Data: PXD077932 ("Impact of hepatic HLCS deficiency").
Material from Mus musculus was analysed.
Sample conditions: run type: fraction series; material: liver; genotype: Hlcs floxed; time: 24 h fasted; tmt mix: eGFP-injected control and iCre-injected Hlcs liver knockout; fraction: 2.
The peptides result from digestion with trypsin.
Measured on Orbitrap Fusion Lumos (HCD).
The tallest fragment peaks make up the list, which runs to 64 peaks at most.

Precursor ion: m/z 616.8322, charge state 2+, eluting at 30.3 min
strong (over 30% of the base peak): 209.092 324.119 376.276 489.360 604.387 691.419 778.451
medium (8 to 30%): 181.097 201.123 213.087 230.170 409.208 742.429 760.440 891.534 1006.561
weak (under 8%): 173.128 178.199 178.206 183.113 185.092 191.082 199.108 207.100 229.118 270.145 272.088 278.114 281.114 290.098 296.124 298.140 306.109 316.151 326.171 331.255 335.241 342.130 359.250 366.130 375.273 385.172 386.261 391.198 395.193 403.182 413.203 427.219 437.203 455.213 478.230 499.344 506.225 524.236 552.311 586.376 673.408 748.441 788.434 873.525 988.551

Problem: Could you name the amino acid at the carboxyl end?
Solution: The residue is lysine (K).

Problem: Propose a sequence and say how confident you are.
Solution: EPDLSSDIK[TMT6plex], confident, 99%

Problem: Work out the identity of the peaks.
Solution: 173.128 int(LS-CO); 183.113 int(LS-H2O); 185.092 int(PD-CO); 199.108 a2; 201.123 int(LS); 209.092 b2-H2O; 213.087 int(PD); 229.118 int(DL); 230.170 tag ion; 272.088 int(SSD-H2O); 290.098 int(SSD); 298.140 int(DLS-H2O); 316.151 int(DLS); 324.119 b3-H2O; 326.171 int(PDL); 342.130 b3; 359.250 y1-NH3; 376.276 y1; 403.182 int(DLSS); 413.203 int(PDLS); 427.219 a4; 437.203 b4-H2O; 455.213 b4; 489.360 y2; 524.236 b5-H2O; 552.311 y8++; 586.376 y3-H2O; 604.387 y3; 673.408 y4-H2O; 691.419 y4; 760.440 y5-H2O; 778.451 y5; 873.525 y6-H2O; 891.534 y6; 988.551 y7-H2O; 1006.561 y7

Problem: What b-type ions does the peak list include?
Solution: b3 and b4.

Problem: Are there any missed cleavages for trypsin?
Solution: No, none.

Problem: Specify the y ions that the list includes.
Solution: y1, y2, y3, y4, y5, y6, y7 and y8.

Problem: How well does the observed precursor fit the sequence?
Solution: Error in ppm: 0.0 (calculated m/z 616.8322).